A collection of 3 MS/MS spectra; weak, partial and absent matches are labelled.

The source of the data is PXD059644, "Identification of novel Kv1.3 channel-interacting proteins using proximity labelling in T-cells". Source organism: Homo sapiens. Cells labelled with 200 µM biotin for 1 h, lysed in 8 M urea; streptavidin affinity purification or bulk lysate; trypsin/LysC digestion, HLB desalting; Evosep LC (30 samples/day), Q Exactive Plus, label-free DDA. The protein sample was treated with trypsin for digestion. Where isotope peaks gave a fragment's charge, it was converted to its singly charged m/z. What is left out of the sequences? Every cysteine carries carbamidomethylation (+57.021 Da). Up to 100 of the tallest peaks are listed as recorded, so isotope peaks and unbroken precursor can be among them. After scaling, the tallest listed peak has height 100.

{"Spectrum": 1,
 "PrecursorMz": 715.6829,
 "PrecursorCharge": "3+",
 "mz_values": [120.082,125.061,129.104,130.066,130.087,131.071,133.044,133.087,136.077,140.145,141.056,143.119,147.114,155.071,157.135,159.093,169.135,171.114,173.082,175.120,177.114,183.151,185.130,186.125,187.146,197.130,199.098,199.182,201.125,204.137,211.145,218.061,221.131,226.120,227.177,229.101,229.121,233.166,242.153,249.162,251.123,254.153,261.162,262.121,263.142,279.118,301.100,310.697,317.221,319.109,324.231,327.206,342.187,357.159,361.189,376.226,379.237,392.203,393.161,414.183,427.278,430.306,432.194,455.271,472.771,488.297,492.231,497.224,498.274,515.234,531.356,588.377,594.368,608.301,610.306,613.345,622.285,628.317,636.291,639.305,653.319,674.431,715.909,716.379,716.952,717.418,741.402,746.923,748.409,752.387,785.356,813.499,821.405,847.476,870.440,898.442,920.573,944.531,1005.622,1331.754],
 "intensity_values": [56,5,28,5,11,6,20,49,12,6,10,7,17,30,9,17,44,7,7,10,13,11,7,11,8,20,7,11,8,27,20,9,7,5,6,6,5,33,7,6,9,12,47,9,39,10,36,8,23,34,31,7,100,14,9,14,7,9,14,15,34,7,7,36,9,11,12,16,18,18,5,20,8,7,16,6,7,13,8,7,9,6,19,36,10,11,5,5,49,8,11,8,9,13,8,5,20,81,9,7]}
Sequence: IFMFNVCGTMPVCGTILGK, secure, 99%
Fragment annotation: 147.114 [y1]; 204.137 [y2]; 317.221 [y3]; 430.306 [y4]; 531.356 [y5]; 588.377 [y6]; 748.409 [y7]; 847.476 [y8]; 944.531 [y9]; 472.771 [y9++]; 261.162 [b2]; 392.203 [b3]; 653.319 [b5]; 752.387 [b6]; 129.104 [y1-H2O]; 130.087 [y1-NH3]; 186.125 [y2-H2O]; 636.291 [b5-NH3]; 233.166 [a2]; 301.100 [internal-CGT-H2O]; 319.109 [internal-CGT]; 361.189 [internal-FNV]; 393.161 [internal-MFN]; 414.183 [internal-PVCG]; 432.194 [internal-CGTI]; 492.231 [internal-MFNV]; 515.234 [internal-PVCGT]; 628.317 [internal-PVCGTI]; 120.082 [immonium F]; 133.044 [immonium C(cam)]

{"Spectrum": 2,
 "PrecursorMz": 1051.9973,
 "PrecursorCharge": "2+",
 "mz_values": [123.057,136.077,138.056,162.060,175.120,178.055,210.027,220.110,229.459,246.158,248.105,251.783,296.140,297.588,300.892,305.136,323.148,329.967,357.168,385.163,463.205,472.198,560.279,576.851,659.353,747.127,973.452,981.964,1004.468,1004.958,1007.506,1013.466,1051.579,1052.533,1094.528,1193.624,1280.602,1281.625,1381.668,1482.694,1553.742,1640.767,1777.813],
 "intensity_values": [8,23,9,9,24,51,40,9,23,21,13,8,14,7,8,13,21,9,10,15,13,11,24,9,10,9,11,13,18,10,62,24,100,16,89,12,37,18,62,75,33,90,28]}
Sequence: no confident match

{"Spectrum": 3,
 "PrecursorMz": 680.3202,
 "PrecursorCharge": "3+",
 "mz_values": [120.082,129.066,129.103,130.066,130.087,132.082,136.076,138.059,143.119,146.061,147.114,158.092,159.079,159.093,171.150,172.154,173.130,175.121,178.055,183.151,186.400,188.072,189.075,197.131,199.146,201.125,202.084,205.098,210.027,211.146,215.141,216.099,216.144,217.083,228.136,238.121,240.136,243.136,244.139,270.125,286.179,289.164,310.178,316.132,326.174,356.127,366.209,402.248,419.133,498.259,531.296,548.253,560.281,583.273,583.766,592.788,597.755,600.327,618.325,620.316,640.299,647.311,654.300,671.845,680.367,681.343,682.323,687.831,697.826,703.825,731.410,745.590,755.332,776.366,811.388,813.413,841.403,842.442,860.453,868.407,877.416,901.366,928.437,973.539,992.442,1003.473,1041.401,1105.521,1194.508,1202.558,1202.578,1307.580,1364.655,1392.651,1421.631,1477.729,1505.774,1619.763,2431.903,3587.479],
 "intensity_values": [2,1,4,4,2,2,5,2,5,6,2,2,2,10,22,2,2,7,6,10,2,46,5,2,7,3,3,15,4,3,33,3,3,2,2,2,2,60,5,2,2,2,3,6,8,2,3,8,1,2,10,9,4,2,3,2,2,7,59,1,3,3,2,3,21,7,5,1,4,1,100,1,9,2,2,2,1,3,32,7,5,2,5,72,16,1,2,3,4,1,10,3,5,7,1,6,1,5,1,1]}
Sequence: KCCQANAQFAEISENLR, probable, 90%
Fragment annotation: 175.121 [y1]; 402.248 [y3]; 531.296 [y4]; 618.325 [y5]; 731.410 [y6]; 366.209 [y6++]; 860.453 [y7]; 1421.631 [b12]; 158.092 [y1-NH3]; 842.442 [y7-H2O]; 120.082 [immonium F]